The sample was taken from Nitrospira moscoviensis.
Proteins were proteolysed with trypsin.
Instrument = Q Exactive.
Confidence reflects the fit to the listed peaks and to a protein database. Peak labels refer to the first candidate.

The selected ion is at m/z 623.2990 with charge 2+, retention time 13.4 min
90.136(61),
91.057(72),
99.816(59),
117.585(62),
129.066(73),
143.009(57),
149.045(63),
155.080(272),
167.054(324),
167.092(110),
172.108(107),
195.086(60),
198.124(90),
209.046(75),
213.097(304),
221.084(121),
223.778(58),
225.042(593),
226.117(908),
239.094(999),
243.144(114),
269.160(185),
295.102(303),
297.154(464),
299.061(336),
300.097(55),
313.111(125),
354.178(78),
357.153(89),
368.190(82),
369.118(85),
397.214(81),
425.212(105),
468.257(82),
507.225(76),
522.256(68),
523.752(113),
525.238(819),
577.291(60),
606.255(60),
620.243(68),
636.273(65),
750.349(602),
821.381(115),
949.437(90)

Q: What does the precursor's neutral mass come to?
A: It is 1244.583 Da, since (m/z − 1.00728) × 2 gives that value.

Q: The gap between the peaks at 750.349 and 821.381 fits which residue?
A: The distance between the peaks is 71.032, which fits the residue mass of alanine (A), 71.037.

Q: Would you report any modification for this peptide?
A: Yes, as follows: carbamidomethylation on H14.

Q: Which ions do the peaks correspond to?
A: y1 213.10, y3 357.15, y5 525.24, y7 750.35, y8 821.38, y10 949.44, y11++ 523.75, b2 129.07, b4 297.15, b5 354.18, b6 425.21, y1-H2O 195.09, y5-H2O 507.23, y6-NH3 636.27, a3 172.11, a4 269.16, a6 397.21, int. GAP 226.12, int. AAPQ 368.19

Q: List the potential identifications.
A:
1. AGAPGAAPQPAGSH(cam) [0.90]

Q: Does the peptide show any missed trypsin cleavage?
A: There are none.